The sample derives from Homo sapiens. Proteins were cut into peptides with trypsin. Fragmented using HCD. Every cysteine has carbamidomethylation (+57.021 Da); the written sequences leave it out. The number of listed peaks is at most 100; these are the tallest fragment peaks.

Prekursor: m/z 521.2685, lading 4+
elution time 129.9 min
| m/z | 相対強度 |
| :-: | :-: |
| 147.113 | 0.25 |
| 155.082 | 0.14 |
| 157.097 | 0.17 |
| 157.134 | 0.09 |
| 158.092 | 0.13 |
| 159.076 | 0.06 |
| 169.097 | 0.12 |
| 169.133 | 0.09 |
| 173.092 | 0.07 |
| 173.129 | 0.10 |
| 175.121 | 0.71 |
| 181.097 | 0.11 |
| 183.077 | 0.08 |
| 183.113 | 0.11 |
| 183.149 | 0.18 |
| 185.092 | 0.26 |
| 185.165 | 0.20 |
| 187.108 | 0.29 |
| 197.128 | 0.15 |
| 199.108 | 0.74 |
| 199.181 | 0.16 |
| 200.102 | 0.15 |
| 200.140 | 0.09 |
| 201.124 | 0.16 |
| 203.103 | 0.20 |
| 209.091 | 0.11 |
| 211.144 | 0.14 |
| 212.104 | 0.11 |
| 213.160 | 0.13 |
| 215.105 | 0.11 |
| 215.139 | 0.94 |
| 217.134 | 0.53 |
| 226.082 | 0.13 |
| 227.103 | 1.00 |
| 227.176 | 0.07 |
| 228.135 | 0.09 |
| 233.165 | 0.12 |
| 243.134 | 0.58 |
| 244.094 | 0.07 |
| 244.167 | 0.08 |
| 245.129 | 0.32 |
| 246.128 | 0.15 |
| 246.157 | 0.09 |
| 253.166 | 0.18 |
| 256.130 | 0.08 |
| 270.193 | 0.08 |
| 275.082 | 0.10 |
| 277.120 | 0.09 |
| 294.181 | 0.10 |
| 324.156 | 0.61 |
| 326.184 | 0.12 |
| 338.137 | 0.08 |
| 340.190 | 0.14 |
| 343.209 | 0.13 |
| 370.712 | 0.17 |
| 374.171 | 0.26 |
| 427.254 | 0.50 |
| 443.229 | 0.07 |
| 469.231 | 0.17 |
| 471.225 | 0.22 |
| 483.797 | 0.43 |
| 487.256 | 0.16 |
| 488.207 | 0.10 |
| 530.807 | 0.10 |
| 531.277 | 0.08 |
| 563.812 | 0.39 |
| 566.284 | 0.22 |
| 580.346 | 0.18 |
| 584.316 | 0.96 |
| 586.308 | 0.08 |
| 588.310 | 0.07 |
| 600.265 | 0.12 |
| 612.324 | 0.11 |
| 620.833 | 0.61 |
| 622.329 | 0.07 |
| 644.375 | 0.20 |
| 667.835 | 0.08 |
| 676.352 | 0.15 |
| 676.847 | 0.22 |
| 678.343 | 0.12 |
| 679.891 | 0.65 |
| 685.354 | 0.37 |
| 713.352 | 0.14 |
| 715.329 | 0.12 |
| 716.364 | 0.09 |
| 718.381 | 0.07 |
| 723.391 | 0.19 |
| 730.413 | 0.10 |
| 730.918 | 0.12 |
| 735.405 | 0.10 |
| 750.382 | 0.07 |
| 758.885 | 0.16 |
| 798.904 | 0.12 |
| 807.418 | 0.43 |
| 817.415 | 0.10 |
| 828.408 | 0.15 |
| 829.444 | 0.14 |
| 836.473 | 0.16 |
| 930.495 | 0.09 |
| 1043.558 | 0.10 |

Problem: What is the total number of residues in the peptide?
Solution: Residue count: 18.

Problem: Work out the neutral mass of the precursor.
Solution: Computed: 2081.045 Da. Method: (m/z − 1.00728) × 4.

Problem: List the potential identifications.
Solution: IEPEPFENCLLRPGSPAR [99%]

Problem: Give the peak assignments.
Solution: 175.121: y1; 246.157: y2; 343.209: y3; 584.316: y6; 370.712: y7++; 427.254: y8++; 483.797: y9++; 563.812: y10++; 620.833: y11++; 685.354: y12++; 758.885: y13++; 807.418: y14++; 243.134: b2; 340.190: b3; 469.231: b4; 566.284: b5; 713.352: b6; 158.092: y1-NH3; 326.184: y3-NH3; 723.391: y7-NH3; 836.473: y8-NH3; 612.324: y11-NH3++; 676.352: y12-H2O++; 676.847: y12-NH3++; 750.382: y13-NH3++; 798.904: y14-NH3++; 215.139: a2; 155.082: internal PG; 157.097: internal SP-CO; 169.097: internal PA; 185.092: internal SP; 199.108: internal EP-CO; 199.181: internal LL-CO; 209.091: internal EP-H2O; 217.134: internal PF-CO; 226.082: internal EN-H2O; 227.103: internal EP; 227.176: internal LL; 244.094: internal EN; 245.129: internal PF; 256.130: internal SPA; 270.193: internal LR; 275.082: internal NC; 277.120: internal FE; 324.156: internal PEP; 374.171: internal EPF; 471.225: internal PEPF; 600.265: internal PEPFE